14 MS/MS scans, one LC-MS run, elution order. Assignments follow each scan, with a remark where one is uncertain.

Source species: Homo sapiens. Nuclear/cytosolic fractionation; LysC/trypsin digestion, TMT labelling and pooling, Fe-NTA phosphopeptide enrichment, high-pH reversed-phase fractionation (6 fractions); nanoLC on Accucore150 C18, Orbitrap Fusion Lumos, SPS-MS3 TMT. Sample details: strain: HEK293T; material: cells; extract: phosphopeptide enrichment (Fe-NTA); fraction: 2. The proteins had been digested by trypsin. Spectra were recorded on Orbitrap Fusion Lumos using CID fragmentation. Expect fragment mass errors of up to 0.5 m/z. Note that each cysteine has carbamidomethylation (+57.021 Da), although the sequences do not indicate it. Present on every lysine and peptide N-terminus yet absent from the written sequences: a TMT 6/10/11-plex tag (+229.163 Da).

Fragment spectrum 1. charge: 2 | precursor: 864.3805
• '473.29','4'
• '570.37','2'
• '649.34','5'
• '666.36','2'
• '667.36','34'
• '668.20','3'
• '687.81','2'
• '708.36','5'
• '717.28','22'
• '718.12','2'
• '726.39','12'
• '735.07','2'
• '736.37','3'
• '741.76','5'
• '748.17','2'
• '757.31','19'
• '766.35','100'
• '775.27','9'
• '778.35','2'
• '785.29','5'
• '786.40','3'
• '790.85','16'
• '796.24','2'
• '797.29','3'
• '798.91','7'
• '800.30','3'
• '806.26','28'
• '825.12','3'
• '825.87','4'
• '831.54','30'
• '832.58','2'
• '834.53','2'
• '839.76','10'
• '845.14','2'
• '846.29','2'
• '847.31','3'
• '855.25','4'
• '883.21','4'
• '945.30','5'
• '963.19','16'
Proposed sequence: S[Phospho]RSSS[Phospho]S[Phospho]PPPK
Chance of being right: 15%
Could also be: S[Phospho]RS[Phospho]SSS[Phospho]PPPK, probability 10%; SRS[Phospho]SS[Phospho]S[Phospho]PPPK, probability 10%; S[Phospho]RSS[Phospho]SS[Phospho]PPPK, probability 10%
The fragments leave the site open.
Marked peaks (top candidate):
- y2, 473.29
- y3, 570.37
- y4-H2O, 649.34
- y9++, 666.36
- y4, 667.36
- y4 iso1, 668.20
- y5-H3PO4, 736.37
- b5-H3PO4, 796.24
- b6-H3PO4, 963.19

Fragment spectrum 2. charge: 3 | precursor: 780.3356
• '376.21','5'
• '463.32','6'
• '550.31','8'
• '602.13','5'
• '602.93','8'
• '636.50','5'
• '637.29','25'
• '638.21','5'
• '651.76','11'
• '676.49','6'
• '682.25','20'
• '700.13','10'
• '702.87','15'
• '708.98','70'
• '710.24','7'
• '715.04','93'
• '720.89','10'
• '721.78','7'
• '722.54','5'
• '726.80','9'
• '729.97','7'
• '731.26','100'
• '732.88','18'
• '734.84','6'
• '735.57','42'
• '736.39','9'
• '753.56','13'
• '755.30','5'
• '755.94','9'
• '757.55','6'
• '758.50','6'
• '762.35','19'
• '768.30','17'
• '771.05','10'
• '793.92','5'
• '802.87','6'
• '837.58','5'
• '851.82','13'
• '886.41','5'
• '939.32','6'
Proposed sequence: TS[Phospho]RDTS[Phospho]PS[Phospho]SGSAVSSSK
Chance of being right: 15%
Could also be: TS[Phospho]RDTS[Phospho]PSSGS[Phospho]AVSSSK, probability 15%; TSRDTS[Phospho]PSS[Phospho]GS[Phospho]AVSSSK, probability 10%; TSRDTS[Phospho]PS[Phospho]SGS[Phospho]AVSSSK, probability 5%
The fragments leave the site open.
Marked peaks (top candidate):
- y1, 376.21
- y2, 463.32
- y3, 550.31
- b8-H3PO4++, 602.13
- y4, 637.29
- y4 iso1, 638.21
- y12++, 735.57
- b12-H3PO4++, 753.56
- b13-H3PO4++, 802.87
- b13++, 851.82

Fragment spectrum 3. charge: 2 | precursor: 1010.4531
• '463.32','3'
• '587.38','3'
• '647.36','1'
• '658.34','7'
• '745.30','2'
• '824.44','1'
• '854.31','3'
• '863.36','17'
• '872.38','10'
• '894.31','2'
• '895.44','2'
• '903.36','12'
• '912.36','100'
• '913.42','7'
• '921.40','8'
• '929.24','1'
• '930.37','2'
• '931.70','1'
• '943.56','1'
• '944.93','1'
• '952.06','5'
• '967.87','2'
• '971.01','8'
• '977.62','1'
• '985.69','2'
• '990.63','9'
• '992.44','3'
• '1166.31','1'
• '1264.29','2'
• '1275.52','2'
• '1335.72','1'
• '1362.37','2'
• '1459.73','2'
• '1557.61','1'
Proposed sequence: unassigned

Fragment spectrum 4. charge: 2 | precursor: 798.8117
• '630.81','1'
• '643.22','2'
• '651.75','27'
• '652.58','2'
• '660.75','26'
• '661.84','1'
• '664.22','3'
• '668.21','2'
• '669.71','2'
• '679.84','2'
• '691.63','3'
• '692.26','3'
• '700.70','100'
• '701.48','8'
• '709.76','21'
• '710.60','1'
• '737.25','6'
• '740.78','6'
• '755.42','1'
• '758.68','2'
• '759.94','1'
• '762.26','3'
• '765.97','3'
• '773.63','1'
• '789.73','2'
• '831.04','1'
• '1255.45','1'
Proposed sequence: YFQS[Phospho]PS[Phospho]RS[Phospho]R
Chance of being right: 70%
Could also be: nothing close
Marked peaks:
- y5-H3PO4, 664.22
- b3, 668.21
- b4-H3PO4, 737.25
- y5, 762.26
- precursor-H2O++, 789.73
- b7, 1255.45

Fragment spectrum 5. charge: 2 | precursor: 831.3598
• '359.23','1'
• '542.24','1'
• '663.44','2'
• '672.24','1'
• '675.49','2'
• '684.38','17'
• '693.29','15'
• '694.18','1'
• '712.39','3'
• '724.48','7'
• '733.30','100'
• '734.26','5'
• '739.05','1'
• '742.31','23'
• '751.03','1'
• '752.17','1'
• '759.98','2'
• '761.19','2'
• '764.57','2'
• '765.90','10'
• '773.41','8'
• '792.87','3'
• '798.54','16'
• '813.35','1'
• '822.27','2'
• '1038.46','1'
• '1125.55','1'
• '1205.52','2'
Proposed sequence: RRS[Phospho]FS[Phospho]IS[Phospho]PSR
Chance of being right: 60%
Could also be: RRS[Phospho]FSIS[Phospho]PS[Phospho]R, probability 5%
The fragments leave the site open.
Marked peaks (top candidate):
- y3, 359.23
- b6-H3PO4, 1038.46
- b7-H3PO4, 1205.52

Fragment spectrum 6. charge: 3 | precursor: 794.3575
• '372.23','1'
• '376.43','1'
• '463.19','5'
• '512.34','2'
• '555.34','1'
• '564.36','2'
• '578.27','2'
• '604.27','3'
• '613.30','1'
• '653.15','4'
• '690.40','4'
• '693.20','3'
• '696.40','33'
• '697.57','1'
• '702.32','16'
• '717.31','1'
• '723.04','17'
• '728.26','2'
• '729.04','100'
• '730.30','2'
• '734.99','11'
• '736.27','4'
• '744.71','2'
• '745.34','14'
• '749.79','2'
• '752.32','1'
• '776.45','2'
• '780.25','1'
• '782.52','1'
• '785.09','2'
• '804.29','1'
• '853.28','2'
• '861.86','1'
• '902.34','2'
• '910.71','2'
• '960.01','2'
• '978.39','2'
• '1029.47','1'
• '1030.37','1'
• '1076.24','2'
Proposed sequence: RKS[Phospho]LS[Phospho]DS[Phospho]ESDDSK
Chance of being right: 70%
Could also be: RKS[Phospho]LS[Phospho]DSES[Phospho]DDSK, probability 10%
The fragments leave the site open.
Marked peaks (top candidate):
- b4++, 512.34
- b6-H3PO4++, 604.27
- b6++, 653.15
- y4, 693.20
- y10++, 736.27
- b11-H3PO4++, 910.71
- b11++, 960.01
- y7-H3PO4, 978.39

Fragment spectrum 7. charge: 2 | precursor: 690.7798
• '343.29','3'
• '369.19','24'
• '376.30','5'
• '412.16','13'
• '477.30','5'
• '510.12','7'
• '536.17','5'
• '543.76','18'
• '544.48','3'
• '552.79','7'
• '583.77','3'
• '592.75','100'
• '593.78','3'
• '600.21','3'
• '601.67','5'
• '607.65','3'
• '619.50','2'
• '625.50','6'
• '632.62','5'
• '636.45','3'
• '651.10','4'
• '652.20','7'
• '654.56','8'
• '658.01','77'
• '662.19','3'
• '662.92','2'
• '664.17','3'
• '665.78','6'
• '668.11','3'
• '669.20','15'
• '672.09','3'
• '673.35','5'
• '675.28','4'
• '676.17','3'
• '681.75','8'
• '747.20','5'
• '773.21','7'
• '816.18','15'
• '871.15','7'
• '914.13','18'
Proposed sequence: LS[Phospho]PS[Phospho]AS[Phospho]PPR
Chance of being right: 99%
Could also be: nothing close
PTMs: phosphorylation on S2, phosphorylation on S4 and phosphorylation on S6
Error: -3.0 ppm
Share of listed intensity explained: 23%
Marked peaks:
- b1, 343.29
- y3, 369.19
- b2-H3PO4, 412.16
- b2, 510.12
- y4, 536.17
- precursor-H2O++, 681.75
- b5-H3PO4, 747.20
- y7-H3PO4, 773.21
- y7, 871.15
- b6-H3PO4, 914.13

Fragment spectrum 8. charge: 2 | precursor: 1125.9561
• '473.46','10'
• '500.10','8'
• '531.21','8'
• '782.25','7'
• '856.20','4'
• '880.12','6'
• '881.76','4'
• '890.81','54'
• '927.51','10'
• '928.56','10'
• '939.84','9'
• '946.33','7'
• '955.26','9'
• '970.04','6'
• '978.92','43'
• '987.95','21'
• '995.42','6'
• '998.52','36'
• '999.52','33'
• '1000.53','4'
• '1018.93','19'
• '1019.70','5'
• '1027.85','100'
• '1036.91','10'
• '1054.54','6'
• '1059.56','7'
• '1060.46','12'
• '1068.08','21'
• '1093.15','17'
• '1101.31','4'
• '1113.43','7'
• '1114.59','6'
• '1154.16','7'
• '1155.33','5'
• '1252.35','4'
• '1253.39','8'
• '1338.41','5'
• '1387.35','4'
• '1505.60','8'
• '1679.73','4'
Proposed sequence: WDS[Phospho]ES[Phospho]NSERDVT[Phospho]K
Chance of being right: 15%
Could also be: WDS[Phospho]ESNS[Phospho]ERDVT[Phospho]K, probability 15%; WDS[Phospho]ES[Phospho]NS[Phospho]ERDVTK, probability 5%; WDSES[Phospho]NS[Phospho]ERDVT[Phospho]K, probability 5%
The fragments leave the site open.
Marked peaks (top candidate):
- b2, 531.21
- y5, 927.51

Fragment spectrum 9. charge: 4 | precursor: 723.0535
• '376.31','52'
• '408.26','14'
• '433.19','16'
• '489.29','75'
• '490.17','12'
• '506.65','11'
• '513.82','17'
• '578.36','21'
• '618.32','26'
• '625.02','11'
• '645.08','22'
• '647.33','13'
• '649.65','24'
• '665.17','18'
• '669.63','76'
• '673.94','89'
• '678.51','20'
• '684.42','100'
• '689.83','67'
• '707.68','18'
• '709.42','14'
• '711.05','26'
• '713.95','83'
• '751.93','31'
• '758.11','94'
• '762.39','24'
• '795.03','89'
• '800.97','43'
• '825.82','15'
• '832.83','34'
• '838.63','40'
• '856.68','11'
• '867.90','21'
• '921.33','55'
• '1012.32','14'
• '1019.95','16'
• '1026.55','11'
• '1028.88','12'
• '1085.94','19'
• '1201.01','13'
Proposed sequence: S[Phospho]PGYES[Phospho]ESS[Phospho]RYESQNTELK
Chance of being right: 20%
Could also be: S[Phospho]PGYES[Phospho]ES[Phospho]SRYESQNTELK, probability 20%; S[Phospho]PGYESES[Phospho]S[Phospho]RYESQNTELK, probability 15%
The fragments leave the site open.
Marked peaks (top candidate):
- y1, 376.31
- y2, 489.29
- y2 iso1, 490.17
- y3, 618.32
- y11++, 832.83
- b11++, 856.68
- b12++, 921.33
- b14-H2O++, 1019.95
- b14++, 1028.88
- b15++, 1085.94
- b17++, 1201.01

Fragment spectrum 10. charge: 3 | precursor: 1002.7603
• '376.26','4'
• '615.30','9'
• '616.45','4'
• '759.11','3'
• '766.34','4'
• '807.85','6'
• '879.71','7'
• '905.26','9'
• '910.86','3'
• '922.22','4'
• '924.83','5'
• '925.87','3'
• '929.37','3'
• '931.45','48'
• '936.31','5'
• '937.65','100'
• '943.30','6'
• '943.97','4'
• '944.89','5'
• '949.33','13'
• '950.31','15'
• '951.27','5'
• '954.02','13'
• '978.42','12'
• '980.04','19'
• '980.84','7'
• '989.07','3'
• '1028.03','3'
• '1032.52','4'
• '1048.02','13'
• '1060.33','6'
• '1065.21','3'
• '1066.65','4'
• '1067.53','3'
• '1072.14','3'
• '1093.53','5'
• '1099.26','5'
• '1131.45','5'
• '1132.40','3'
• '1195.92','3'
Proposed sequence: unassigned

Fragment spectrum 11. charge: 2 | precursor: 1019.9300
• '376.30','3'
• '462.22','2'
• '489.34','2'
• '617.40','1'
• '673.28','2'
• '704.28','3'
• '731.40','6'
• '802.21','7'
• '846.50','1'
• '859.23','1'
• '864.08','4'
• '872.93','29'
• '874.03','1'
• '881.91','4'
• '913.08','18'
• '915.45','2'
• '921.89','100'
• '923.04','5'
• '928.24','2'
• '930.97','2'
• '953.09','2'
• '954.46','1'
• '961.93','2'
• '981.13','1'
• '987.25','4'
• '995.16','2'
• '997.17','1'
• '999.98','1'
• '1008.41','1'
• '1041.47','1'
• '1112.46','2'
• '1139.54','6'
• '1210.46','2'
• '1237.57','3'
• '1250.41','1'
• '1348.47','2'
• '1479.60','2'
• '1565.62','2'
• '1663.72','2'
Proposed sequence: S[Phospho]YLEGS[Phospho]S[Phospho]DNQLK
Chance of being right: 95%
Could also be: nothing close
PTMs: phosphorylation on S1, phosphorylation on S6 and phosphorylation on S7
Error: -2.4 ppm
Share of listed intensity explained: 20%
Marked peaks:
- y1, 376.30
- b2-H3PO4, 462.22
- y2, 489.34
- y3, 617.40
- b3, 673.28
- b4-H3PO4, 704.28
- y4, 731.40
- b4, 802.21
- y5, 846.50
- y6-H3PO4, 915.45
- y8-H3PO4, 1139.54
- b8-H3PO4, 1210.46
- y8, 1237.57
- y9-H2O, 1348.47
- b11-H3PO4, 1565.62
- b11, 1663.72

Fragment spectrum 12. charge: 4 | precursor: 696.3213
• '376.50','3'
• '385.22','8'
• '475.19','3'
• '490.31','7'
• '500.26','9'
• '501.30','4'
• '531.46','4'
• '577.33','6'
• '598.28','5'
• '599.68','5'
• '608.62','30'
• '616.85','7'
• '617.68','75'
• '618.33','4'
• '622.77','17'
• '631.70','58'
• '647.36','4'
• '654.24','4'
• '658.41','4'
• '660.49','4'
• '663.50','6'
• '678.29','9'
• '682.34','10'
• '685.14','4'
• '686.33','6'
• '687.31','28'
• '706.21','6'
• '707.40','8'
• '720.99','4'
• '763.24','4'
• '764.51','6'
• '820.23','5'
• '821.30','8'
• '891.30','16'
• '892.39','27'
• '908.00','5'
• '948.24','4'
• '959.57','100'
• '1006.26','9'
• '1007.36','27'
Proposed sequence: S[Phospho]PEPEVLS[Phospho]TQEDLFDQSNK selected as M+1
Chance of being right: 45%
Could also be: S[Phospho]PEPEVLST[Phospho]QEDLFDQSNK selected as M+1, probability 20%
The fragments leave the site open.
Marked peaks (top candidate):
- y2, 490.31
- y3, 577.33
- y4-H2O, 687.31
- b13++, 908.00

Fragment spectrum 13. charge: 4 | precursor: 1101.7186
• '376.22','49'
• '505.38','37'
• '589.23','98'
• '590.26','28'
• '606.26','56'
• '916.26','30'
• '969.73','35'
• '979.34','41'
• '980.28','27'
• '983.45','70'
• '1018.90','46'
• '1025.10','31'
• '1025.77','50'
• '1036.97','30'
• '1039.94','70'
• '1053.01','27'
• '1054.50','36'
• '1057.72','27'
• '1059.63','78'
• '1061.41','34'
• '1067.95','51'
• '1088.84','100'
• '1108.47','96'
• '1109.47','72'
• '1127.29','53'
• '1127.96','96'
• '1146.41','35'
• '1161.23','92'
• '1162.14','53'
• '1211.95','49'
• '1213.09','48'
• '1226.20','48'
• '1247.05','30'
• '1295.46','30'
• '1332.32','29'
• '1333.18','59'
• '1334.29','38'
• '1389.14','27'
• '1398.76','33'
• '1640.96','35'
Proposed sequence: EETPPPVEPEEEEDTEDAGLDDWEAM[Oxidation]AS[Phospho]DEETEK selected as M+1
Chance of being right: 50%
Could also be: nothing close
Marked peaks:
- y1, 376.22
- y2, 505.38
- b3, 589.23
- b3 iso1, 590.26
- y3, 606.26
- y6, 979.34
- y6 iso1, 980.28
- b8, 1108.47
- b8 iso1, 1109.47
- b18++, 1127.29
- y7, 1146.41
- b20++, 1211.95
- y21-H2O++, 1332.32

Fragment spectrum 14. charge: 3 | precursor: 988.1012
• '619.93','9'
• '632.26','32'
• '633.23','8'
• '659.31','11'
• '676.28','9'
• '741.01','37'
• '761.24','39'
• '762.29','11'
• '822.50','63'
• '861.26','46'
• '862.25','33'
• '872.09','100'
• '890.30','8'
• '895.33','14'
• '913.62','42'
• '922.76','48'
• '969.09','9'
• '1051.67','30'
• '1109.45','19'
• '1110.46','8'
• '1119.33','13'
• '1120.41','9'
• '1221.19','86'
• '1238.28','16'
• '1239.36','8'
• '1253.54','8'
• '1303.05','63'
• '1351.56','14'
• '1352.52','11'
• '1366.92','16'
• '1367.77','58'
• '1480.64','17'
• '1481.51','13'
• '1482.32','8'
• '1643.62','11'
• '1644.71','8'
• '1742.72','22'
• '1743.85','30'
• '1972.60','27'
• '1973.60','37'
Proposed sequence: GSDS[Phospho]PAADVEIEYVTEEPEIYEPN
Chance of being right: 75%
Could also be: GS[Phospho]DSPAADVEIEYVTEEPEIYEPN, probability 10%
The fragments leave the site open.
Marked peaks (top candidate):
- b10++, 619.93
- b11++, 676.28
- b12++, 741.01
- b13++, 822.50
- y7, 861.26
- b14++, 872.09
- b7, 895.33
- b15-H2O++, 913.62
- b15++, 922.76
- b17++, 1051.67
- b9, 1109.45
- b9 iso1, 1110.46
- y9, 1119.33
- y9 iso1, 1120.41
- b20++, 1221.19
- b11-H3PO4 or b21-H3PO4++, 1253.54
- b21++, 1303.05
- b11, 1351.56
- b11 iso1, 1352.52
- b22++ or b23-H3PO4++, 1366.92
- b12, 1480.64
- b12 iso1, 1481.51
- b13, 1643.62
- b14, 1742.72